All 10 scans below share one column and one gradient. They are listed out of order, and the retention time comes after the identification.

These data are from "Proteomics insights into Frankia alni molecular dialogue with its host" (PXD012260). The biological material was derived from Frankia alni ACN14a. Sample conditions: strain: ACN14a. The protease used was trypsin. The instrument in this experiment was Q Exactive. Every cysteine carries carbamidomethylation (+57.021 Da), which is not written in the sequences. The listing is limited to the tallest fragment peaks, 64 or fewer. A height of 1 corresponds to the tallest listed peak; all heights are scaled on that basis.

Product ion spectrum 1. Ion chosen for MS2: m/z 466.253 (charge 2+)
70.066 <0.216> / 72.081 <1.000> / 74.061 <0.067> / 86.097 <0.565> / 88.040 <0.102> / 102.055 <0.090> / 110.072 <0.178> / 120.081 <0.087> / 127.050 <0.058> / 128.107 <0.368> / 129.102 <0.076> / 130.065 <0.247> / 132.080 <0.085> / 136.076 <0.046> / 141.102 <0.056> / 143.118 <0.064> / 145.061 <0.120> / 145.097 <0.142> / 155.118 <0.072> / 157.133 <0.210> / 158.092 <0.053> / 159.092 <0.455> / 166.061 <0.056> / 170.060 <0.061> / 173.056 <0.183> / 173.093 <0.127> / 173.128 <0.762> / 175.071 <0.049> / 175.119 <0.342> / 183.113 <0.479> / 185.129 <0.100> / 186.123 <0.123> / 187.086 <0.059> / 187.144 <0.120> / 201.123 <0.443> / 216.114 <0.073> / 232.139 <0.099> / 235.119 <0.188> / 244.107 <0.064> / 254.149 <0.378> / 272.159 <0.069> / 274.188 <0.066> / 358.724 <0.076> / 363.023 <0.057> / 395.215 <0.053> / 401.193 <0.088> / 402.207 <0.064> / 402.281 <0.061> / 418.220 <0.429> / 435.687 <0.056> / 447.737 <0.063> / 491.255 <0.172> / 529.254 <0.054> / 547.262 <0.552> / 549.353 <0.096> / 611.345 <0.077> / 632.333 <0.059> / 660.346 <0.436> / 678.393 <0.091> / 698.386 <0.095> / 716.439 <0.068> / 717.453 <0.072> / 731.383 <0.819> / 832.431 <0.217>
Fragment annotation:
imm(V)	72.081
y6	731.383
a2	173.128
imm(L/I)	86.097
y4	547.262
b2-H2O	183.113
imm(W)	159.092
b2	201.123
y5	660.346
y3	418.220
b3-H2O	254.149
y1	175.119
y7	832.431
int. AI-CO	157.133
int. TA-CO	145.097
int. TA	173.093
int. AI	185.129
y2	232.139
imm(E)	102.055
y3-NH3	401.193
int. WG-CO	216.114
b3	272.159
imm(T)	74.061
int. WG	244.107
y4-H2O	529.254
y1-NH3	158.092
Sequence: VTAIEWGR
Assignment confidence: secure
Recorded at 37.1 min

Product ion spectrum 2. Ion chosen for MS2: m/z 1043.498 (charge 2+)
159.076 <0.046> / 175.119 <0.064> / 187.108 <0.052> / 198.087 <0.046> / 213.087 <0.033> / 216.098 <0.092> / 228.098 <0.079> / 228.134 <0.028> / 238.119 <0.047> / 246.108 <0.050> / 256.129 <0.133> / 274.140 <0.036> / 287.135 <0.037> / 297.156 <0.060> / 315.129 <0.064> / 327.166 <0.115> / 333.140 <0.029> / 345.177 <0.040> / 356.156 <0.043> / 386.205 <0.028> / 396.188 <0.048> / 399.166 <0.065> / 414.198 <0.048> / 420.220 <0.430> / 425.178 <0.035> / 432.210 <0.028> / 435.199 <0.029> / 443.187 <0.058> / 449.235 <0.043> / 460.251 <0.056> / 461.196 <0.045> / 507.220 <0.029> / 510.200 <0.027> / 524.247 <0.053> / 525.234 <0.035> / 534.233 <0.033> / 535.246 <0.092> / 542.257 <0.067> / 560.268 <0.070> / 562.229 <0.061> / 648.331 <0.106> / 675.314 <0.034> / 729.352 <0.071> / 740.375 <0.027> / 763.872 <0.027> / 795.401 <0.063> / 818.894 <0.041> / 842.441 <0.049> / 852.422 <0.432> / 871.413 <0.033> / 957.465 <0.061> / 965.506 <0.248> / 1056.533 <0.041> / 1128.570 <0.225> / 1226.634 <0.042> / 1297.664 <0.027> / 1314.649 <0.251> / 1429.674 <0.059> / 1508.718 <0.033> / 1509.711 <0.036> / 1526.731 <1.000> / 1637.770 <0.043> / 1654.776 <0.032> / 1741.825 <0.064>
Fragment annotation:
y13	1526.731
y8	852.422
y4	420.220
y11	1314.649
y9	965.506
y10	1128.570
b3-H2O	256.129
b4-H2O	327.166
y6	648.331
int. SQ	216.098
y5	535.246
int. SSA-H2O	228.098
b6	560.268
b6-H2O	542.257
int. PDW	399.166
y15	1741.825
y1	175.119
y7	795.401
int. PDWY	562.229
y12	1429.674
b2	187.108
int. SSA	246.108
b5-H2O	414.198
int. SA	159.076
int. SQ-H2O	198.087
y14-NH3	1637.770
y14-H2O(2+)	818.894
b4	345.177
int. ASQ	287.135
b3	274.140
y13-NH3	1509.711
int. PDWYI	675.314
y15(2+)	871.413
int. PD	213.087
y13-H2O	1508.718
y14	1654.776
int. SSAS	333.140
b5	432.210
y13(2+)	763.872
Sequence: VSSASQPDWYIGFLDGSTR
Assignment confidence: secure
Recorded at 57.6 min

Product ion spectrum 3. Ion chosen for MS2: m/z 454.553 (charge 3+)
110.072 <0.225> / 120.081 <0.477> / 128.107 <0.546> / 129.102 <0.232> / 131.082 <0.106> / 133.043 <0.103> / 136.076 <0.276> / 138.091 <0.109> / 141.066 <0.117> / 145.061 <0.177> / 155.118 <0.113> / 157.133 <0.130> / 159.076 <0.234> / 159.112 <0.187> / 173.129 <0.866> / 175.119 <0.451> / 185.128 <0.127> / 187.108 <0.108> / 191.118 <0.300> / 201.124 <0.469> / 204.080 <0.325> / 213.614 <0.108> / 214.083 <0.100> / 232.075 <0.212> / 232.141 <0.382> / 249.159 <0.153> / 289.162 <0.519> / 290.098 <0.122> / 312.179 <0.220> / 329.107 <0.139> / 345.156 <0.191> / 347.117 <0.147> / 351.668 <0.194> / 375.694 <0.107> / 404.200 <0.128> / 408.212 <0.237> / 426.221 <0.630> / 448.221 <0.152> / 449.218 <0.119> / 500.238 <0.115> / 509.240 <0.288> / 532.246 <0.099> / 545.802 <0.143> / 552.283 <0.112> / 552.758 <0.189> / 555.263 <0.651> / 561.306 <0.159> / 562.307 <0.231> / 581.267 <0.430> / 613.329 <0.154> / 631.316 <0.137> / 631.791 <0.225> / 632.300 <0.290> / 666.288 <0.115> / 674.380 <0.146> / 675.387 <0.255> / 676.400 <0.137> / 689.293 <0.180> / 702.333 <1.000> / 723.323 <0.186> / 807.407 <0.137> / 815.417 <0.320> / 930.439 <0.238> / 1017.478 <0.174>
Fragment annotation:
y6	702.333
a2	173.129
y5	555.263
y4	426.221
y3	289.162
imm(F)	120.081
b2	201.124
y1	175.119
y11(2+)	581.267
y2	232.141
y7	815.417
y9(2+)	509.240
y8	930.439
y7(2+)	408.212
int. TG	159.076
y12(2+)	631.791
imm(H)	110.072
y6(2+)	351.668
y10(2+)	552.758
int. GS	145.061
y9	1017.478
int. GSSD	347.117
int. SSD	290.098
int. TG-H2O	141.066
y9-H2O(2+)	500.238
y4(2+)	213.614
int. TG-CO	131.082
Sequence: VTGSSDLFEHGGR
Assignment confidence: secure
Recorded at 25.4 min

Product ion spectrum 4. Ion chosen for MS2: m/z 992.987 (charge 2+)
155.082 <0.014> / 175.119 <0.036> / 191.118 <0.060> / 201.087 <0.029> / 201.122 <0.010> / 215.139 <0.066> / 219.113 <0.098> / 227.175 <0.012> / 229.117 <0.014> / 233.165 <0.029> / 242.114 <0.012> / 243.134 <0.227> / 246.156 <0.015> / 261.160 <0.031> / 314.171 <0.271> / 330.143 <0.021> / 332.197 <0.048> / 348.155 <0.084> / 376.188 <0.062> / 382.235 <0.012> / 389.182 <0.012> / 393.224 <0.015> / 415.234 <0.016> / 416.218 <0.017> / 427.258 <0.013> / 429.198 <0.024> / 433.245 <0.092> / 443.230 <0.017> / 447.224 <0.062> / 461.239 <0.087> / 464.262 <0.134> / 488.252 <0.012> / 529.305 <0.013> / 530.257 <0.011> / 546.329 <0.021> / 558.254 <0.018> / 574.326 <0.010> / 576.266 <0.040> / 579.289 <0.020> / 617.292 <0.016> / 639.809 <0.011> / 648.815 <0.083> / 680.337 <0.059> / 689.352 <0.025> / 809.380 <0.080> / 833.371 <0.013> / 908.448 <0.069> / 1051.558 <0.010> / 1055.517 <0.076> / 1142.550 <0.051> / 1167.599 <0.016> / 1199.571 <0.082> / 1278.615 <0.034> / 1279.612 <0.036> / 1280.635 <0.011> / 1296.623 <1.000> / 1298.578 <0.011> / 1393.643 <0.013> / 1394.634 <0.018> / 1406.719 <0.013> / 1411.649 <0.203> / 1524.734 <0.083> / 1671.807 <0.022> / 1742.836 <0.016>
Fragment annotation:
y12	1296.623
b3	314.171
b2	243.134
y13	1411.649
y4	464.262
int. AF	219.113
a4	433.245
b4	461.239
int. EAF	348.155
y12(2+)	648.815
y14	1524.734
y11	1199.571
y7	809.380
y9	1055.517
y8	908.448
a2	215.139
int. AFLD	447.224
int. FLD	376.188
int. AF-CO	191.118
y6	680.337
y10	1142.550
int. AFL	332.197
y1	175.119
y12-H2O iso1	1279.612
y12-H2O	1278.615
int. FL	261.160
int. EA	201.087
int. FL-CO	233.165
b6	689.352
y15	1671.807
int. EAF-H2O	330.143
a5	546.329
y5	579.289
y13-NH3	1394.634
b4-H2O	443.230
int. PGSFVE	617.292
y16	1742.836
y2	246.156
y3	393.224
int. LD	229.117
int. PG	155.082
y13-H2O	1393.643
int. PGS	242.114
int. PGSF	389.182
int. PGSFV	488.252
y12-H2O(2+)	639.809
int. LD-CO	201.122
b5	574.326
Sequence: IEAFLDPGSFVETDAFAR
Assignment confidence: secure
Recorded at 58.9 min

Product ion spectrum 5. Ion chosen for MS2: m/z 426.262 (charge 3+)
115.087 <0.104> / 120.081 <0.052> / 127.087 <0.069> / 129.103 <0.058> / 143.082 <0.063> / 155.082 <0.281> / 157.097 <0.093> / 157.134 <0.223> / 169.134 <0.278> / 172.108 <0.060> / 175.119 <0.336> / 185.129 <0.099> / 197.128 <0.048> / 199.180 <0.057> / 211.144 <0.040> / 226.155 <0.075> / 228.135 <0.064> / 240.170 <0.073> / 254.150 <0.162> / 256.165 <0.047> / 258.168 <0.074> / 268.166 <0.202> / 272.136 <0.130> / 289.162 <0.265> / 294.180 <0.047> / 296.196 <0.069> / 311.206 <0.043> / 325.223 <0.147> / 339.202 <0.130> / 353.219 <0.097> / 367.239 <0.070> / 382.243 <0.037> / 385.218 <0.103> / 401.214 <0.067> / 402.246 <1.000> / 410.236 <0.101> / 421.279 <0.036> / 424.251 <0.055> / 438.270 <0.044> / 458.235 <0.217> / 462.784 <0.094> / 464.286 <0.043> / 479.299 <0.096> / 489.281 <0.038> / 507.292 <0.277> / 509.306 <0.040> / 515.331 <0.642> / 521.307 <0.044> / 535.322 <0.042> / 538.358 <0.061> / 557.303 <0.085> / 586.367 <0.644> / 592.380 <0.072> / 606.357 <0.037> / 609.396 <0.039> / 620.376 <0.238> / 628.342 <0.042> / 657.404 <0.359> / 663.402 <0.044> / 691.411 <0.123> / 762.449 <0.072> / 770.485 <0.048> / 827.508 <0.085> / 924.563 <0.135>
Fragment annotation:
y3	402.246
y5	586.367
y4	515.331
y6	657.404
y1	175.119
int. GP	155.082
int. PV-CO	169.134
b6	507.292
y2	289.162
b7	620.376
int. LA-CO	157.134
int. PGL	268.166
b3	254.150
a4	325.223
y9	924.563
y2-NH3	272.136
int. PGLA	339.202
b8	691.411
int. AA-CO	115.087
y3-NH3	385.218
int. PGLAA	410.236
int. LA	185.129
b4	353.219
a6	479.299
y9(2+)	462.784
b2	157.097
y8	827.508
a3	226.155
y4(2+)	258.168
b9	762.449
a7	592.380
int. GP-CO	127.087
int. LN	228.135
int. AA	143.082
a2	129.103
y7	770.485
int. PV	197.128
int. PVP	294.180
int. LAA	256.165
int. PVPGL	464.286
int. PVPGLA	535.322
b6-H2O	489.281
Sequence: VGPVPGLAAILNR
Assignment confidence: secure
Recorded at 55.8 min

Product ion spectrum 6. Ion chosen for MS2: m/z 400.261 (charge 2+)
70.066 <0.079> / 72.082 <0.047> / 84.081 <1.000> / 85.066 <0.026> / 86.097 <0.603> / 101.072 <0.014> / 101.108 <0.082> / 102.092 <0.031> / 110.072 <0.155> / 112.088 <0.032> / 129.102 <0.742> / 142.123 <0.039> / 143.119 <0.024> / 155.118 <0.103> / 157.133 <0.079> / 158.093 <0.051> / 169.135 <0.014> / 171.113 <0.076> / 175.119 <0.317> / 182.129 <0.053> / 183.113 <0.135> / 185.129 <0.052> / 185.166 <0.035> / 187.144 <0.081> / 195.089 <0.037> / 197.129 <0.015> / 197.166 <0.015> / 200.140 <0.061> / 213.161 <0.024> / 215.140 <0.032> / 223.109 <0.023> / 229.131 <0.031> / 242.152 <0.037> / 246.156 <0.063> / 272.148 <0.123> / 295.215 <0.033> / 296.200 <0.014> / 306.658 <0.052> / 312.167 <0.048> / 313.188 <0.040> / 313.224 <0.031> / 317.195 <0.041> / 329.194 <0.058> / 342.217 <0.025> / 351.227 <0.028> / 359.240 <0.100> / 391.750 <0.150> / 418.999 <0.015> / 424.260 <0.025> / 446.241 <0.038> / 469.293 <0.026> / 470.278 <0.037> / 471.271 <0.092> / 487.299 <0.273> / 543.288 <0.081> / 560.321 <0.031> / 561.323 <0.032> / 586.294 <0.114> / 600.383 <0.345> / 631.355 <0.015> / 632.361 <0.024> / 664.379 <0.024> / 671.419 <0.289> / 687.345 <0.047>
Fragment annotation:
imm(K-NH3)	84.081
imm(L/I)	86.097
y5	600.383
y1	175.119
y6	671.419
y4	487.299
prec-NH3(2+)	391.750
b2-NH3	183.113
y3	359.240
a1	101.108
int. AI-CO	157.133
y2	246.156
b2	200.140
b2-H2O	182.129
int. AI	185.129
y1-NH3	158.093
int. AIQ	313.188
int. IQ	242.152
b3-H2O	295.215
imm(R-NH3)	112.088
b3	313.224
y2-NH3	229.131
b4-NH3	424.260
y3-NH3	342.217
imm(Q)	101.072
b3-NH3	296.200
Sequence: KAIQIAR
Assignment confidence: secure
Recorded at 13.1 min

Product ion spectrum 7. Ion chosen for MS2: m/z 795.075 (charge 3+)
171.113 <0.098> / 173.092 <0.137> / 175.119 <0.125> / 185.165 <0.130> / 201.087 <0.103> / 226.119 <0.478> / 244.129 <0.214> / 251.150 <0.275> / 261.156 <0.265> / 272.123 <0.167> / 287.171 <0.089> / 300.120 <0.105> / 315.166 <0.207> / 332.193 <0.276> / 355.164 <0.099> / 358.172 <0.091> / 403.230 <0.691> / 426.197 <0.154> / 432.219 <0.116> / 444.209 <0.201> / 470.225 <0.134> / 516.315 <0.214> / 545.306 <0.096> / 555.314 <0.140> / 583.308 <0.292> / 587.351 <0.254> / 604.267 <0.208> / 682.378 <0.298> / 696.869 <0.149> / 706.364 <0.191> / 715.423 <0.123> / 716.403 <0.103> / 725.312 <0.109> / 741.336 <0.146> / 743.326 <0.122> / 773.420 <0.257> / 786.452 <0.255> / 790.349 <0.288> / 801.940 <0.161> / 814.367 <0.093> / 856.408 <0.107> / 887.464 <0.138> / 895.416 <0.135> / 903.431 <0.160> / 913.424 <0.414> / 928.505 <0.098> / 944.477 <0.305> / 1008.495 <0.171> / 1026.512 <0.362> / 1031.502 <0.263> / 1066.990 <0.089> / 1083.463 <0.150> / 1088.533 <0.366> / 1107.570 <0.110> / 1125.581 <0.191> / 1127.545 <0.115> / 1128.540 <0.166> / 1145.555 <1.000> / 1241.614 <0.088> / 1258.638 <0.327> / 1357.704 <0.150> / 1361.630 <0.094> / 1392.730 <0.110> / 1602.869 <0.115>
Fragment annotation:
y13	1145.555
y4	403.230
b3-H2O	226.119
b10	913.424
y12	1088.533
b11	1026.512
y14	1258.638
y10	944.477
int. PDSLGI	583.308
y3	332.193
y2	261.156
y8	773.420
y6	587.351
b3	244.129
y5	516.315
b4	315.166
b5	444.209
b12	1125.581
b11-H2O	1008.495
int. AAE	272.123
b5-H2O	426.197
y15	1357.704
y9	887.464
b2	173.092
b10-H2O	895.416
int. PDSLG	470.225
b8	743.326
y13-H2O	1127.545
b12-H2O	1107.570
b8-H2O	725.312
b9	856.408
int. PDS	300.120
int. AE	201.087
int. LG	171.113
a4	287.171
y14-NH3	1241.614
Sequence: ATAAEPDSLGIVIGGSGNGEAIAANK
Assignment confidence: secure
Recorded at 51.1 min

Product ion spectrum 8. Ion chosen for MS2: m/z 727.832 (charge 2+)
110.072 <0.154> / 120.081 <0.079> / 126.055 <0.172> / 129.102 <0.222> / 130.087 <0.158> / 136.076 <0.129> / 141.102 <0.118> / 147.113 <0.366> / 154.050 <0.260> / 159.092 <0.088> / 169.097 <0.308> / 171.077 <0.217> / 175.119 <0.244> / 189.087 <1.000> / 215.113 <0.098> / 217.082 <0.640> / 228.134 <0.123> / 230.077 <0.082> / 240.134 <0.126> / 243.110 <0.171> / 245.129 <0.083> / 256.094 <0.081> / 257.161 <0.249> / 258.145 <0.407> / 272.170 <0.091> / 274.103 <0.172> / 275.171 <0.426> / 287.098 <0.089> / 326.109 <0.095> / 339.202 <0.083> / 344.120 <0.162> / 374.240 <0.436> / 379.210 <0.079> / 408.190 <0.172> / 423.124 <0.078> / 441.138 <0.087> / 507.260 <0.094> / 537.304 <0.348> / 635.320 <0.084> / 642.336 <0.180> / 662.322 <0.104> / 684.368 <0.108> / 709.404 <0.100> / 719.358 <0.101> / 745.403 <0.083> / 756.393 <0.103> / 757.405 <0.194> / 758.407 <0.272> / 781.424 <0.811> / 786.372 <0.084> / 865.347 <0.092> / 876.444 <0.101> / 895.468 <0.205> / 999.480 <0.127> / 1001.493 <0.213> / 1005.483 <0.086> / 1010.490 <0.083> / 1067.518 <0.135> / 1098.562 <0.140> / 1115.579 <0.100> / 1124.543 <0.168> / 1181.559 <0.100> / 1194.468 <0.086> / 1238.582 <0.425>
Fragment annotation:
a2	189.087
y6	781.424
b2	217.082
y3	374.240
y2	275.171
y12	1238.582
y2-NH3	258.145
y1	147.113
y4	537.304
y2-H2O	257.161
y1-H2O	129.102
y7	895.468
b3	274.103
int. PFY	408.190
y10	1124.543
int. GGDN	344.120
y1-NH3	130.087
y9	1067.518
imm(Y)	136.076
int. VQ	228.134
y5	684.368
y11	1181.559
int. PFYV	507.260
int. GDN	287.098
int. PFYVQ	635.320
int. PF	245.129
y8	1010.490
int. DN	230.077
b3-H2O	256.094
imm(F)	120.081
Sequence: SEGGGGDNPFYVQK
Assignment confidence: secure
Recorded at 34.4 min

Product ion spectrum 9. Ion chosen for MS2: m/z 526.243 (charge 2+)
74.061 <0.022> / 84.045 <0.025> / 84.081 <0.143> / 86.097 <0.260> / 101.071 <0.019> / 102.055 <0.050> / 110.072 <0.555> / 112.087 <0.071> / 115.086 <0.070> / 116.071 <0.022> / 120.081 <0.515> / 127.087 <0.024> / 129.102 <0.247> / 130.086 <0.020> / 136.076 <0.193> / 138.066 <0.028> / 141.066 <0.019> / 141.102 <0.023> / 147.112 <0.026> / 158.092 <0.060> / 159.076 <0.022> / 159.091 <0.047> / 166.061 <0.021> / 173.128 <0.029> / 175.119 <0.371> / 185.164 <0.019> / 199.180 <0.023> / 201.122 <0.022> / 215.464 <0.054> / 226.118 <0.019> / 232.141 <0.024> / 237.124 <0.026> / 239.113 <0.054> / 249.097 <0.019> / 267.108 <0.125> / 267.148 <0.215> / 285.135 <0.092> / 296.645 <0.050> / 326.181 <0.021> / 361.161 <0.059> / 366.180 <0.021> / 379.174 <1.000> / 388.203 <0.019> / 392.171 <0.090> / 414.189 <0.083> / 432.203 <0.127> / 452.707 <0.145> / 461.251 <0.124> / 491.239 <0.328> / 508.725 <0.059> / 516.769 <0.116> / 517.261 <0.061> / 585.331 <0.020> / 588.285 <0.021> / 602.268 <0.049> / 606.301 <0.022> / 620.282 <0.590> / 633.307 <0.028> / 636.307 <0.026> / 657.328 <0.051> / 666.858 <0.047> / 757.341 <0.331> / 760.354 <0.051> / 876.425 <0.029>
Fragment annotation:
y6(2+)	379.174
y5	620.282
imm(H)	110.072
imm(F)	120.081
y1	175.119
y6	757.341
y4	491.239
a2	267.148
y7(2+)	452.707
b3	432.203
int. HE	267.108
int. FH	285.135
y3	392.171
b3-H2O	414.189
imm(R-NH3)	112.087
y1-NH3	158.092
int. HE-CO	239.113
imm(E)	102.055
y5-H2O	602.268
imm(E-H2O)	84.045
y2	232.141
int. HEV	366.180
int. HE-H2O	249.097
Sequence: FFHEVCGR
Assignment confidence: secure
Recorded at 21.9 min

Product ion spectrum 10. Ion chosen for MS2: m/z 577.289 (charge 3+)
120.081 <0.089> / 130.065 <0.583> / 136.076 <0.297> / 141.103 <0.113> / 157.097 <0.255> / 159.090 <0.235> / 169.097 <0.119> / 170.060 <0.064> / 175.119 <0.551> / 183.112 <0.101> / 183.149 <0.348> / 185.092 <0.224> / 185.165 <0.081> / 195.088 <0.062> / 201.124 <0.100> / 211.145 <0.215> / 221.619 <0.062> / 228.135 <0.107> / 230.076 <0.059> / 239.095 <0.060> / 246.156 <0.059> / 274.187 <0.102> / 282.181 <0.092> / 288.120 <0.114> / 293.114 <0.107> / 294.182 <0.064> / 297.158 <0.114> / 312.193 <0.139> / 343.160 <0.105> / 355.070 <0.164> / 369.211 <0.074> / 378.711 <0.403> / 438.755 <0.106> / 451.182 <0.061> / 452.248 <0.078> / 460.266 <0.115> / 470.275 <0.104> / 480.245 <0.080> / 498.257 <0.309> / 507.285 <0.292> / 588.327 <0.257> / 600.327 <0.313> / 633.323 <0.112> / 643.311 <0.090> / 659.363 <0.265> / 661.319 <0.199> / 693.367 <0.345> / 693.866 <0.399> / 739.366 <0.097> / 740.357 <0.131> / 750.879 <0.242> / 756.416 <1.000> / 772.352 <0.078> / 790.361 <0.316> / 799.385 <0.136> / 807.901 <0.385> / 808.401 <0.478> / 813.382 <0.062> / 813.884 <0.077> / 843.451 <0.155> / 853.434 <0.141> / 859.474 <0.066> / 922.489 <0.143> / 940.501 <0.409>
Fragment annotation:
y6	756.416
y1	175.119
y14-H2O(2+) iso1	808.401
y8	940.501
y6(2+)	378.711
y14-H2O(2+)	807.901
a2	183.149
b7	790.361
b5	498.257
imm(Y)	136.076
y5	659.363
y4	588.327
int. PS-CO	157.097
imm(W)	159.090
int. PS	185.092
b2	211.145
b6	661.319
y7	843.451
y8-H2O	922.489
b3	312.193
int. PA	169.097
y3	460.266
int. PAQ	297.158
int. TGE	288.120
int. PA-CO	141.103
a6	633.323
int. EY	293.114
y2	274.187
b6-H2O	643.311
b5-H2O	480.245
b7-H2O	772.352
b4	369.211
b3-H2O	294.182
int. TGEY	451.182
Sequence: PLTGEYEPSPAQWVR
Assignment confidence: secure
Recorded at 49.0 min